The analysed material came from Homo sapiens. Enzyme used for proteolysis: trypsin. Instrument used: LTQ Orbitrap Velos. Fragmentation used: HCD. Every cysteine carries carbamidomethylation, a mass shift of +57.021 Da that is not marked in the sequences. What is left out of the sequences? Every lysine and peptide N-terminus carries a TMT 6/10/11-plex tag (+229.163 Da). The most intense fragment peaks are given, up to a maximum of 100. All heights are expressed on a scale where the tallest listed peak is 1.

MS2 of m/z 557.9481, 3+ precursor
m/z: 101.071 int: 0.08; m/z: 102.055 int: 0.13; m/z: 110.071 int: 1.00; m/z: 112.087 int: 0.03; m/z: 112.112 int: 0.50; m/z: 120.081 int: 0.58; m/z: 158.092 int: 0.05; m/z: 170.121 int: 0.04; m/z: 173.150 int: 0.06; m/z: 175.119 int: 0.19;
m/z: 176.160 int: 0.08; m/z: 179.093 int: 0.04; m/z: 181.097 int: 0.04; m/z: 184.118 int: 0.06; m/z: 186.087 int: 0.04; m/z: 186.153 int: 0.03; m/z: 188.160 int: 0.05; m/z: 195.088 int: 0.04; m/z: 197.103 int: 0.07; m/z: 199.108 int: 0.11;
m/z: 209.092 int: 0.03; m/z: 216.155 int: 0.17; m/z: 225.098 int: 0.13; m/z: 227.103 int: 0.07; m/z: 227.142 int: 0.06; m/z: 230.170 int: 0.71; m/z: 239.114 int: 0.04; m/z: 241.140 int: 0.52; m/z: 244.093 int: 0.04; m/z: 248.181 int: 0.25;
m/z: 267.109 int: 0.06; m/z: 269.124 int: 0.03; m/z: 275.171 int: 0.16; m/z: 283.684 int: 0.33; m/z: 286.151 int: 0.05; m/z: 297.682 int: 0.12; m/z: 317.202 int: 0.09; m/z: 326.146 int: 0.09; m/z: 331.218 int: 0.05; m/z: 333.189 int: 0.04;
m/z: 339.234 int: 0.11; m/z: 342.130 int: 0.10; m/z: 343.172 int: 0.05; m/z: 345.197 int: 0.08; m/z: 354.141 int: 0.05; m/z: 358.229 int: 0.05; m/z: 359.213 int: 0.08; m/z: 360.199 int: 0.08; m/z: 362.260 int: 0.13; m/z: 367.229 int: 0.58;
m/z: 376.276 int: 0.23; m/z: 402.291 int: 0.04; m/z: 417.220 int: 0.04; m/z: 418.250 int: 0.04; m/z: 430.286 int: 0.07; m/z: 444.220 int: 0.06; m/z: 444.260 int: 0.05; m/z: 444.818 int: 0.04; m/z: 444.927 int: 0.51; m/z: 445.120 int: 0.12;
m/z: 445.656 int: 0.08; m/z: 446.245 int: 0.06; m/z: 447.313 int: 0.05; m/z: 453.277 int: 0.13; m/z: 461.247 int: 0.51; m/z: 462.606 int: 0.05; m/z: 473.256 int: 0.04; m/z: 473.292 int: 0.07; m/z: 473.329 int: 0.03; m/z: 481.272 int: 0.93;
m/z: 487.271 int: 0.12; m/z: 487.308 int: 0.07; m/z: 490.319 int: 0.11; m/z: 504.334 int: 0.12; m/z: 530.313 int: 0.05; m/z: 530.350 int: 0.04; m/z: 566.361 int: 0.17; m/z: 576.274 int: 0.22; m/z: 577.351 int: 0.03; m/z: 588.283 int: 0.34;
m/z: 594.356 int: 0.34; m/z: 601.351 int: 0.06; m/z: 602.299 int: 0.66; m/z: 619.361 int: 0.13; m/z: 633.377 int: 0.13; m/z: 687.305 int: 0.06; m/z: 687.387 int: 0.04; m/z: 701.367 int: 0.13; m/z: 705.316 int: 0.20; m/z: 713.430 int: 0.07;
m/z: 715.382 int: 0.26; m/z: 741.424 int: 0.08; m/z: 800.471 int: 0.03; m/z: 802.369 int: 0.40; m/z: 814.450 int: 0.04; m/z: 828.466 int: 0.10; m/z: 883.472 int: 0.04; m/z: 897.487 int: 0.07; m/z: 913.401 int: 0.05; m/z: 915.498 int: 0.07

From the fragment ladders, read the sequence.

The precursor at m/z 557.9481 with charge 3+ has a neutral mass of 1670.822 Da.

Starting from water plus a proton (19.018), the y series reads from the C-terminus:
y1 175.119: +156.101 = R
y3 360.199: +185.080 = a gap (could be A + N, or G + Q, in either order)
y4 461.247: +101.048 = T
y5 576.274: +115.027 = D
y6 705.316: +129.042 = E
y7 802.369: +97.053 = P
MH+ minus the last y ion: 869.46 = a gap of unknown composition

b ladder, starting at 1.007 for a proton, read from the N-terminus:
b1 367.229: +366.222 = H with the terminal +229.16
b2 481.272: +114.043 = N
b3 594.356: +113.084 = L/I
b4 741.424: +147.068 = F

Given the precursor mass, the b ion at 741.424 and the y ion at 802.369 break bonds that are 129.04 apart: E

These steps get as far as HNLFEPEDT{185.080}R, leaving the gaps open. L = Leu or Ile.

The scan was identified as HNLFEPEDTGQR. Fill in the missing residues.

- GQ: calculated 185.080, observed 185.080
Peptide mass: 1670.822 Da (calculated).

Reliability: confident, 99%
Fragment ions:
101.071,Q immonium
102.055,E immonium
110.071,H immonium
112.087,R-NH3 immonium
120.081,F immonium
158.092,y1-NH3
175.119,y1
184.118,b1^2
186.087,internal GQ
199.108,internal EP-CO
209.092,internal EP-H2O
227.103,internal EP
230.170,whole tag
241.140,b2^2
286.151,y2-NH3
297.682,b3^2
339.234,a1
342.130,internal PED
343.172,y3-NH3
360.199,y3
367.229,b1
444.220,y4-NH3
453.277,a2
461.247,y4
481.272,b2
566.361,a3
576.274,y5
594.356,b3
687.305,y6-H2O
705.316,y6
713.430,a4
741.424,b4
802.369,y7
913.401,y8-H2O